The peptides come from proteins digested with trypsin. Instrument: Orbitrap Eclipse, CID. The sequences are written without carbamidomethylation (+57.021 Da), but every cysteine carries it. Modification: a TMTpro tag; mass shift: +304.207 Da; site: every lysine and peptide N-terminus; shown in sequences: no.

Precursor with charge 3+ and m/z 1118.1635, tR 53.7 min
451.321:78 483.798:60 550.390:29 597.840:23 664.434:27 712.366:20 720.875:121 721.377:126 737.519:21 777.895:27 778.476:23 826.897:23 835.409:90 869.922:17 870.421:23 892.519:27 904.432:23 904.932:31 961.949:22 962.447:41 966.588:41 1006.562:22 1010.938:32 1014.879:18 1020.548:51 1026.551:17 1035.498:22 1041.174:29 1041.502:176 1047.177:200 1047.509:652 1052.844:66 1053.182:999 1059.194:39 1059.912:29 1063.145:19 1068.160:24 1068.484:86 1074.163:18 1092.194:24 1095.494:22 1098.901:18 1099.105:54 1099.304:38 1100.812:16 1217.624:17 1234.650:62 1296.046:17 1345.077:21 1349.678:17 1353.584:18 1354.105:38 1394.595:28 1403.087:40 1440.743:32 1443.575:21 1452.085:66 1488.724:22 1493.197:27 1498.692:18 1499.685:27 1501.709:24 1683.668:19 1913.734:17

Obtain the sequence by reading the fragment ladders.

With m/z 1118.1635 and charge 3+, the precursor has a neutral mass of 3351.469 Da.

y series, reading in from the C-terminus, initial value water plus a proton (19.018):
y1 451.321: +432.303 = K(+304.21)
y2 550.390: +99.069 = V
y3 664.434: +114.044 = N
y4 778.476: +114.042 = N
y5 892.519: +114.043 = N
y6 1006.562: +114.043 = N
y8 1234.650: +228.088 = possibly M + P, or N + N
y9 1349.678: +115.028 = D
y ion 1683.668: +333.990 = a stretch that the mass alone does not identify
Whole peptide (MH+) minus the last y ion: 1668.81 = a stretch that the mass alone does not identify

From a start of one proton (1.007), the b ions read from the N-terminal end:
b1 737.519: +736.512 = K(+304.21) with the terminal +304.21
b3 966.588: +229.069 = possibly D + N
b ion 1440.743: +474.155 = a stretch that the mass alone does not identify

From b 1440.743, y 1683.668 and the neutral mass: 229.07 = possibly D + N

Putting the steps together: K{229.069}{474.155}{229.07}{333.990}D{228.088}NNNNVK. This is not a full sequence.

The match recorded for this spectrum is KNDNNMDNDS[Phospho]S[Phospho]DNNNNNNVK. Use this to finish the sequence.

ND weighs 229.070, for the gap of 229.069.
NNMD weighs 474.153, for the gap of 474.155.
ND weighs 229.070, for the gap of 229.07.
S[Phospho]S[Phospho] weighs 333.997, for the gap of 333.990.
NN weighs 228.086, for the gap of 228.088.
Peptide mass: 3351.465 Da (calculated).

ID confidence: 99%
Ions assigned:
451.321,y1
483.798,b3 2+
550.390,y2
597.840,b5 2+
664.434,y3
712.366,b7-NH3 2+
720.875,b7 2+
721.377,b7 2+ isotope
737.519,b1
777.895,b8 2+
778.476,y4
826.897,b9-NH3 2+
835.409,b9 2+
869.922,b10-H3PO4 2+
870.421,b10-H3PO4 2+ isotope
892.519,y5
966.588,b3
1006.562,y6
1010.938,b12-H3PO4 2+
1217.624,y8-NH3
1234.650,y8
1296.046,b17-H3PO4 2+
1349.678,y9
1440.743,b7
1683.668,y11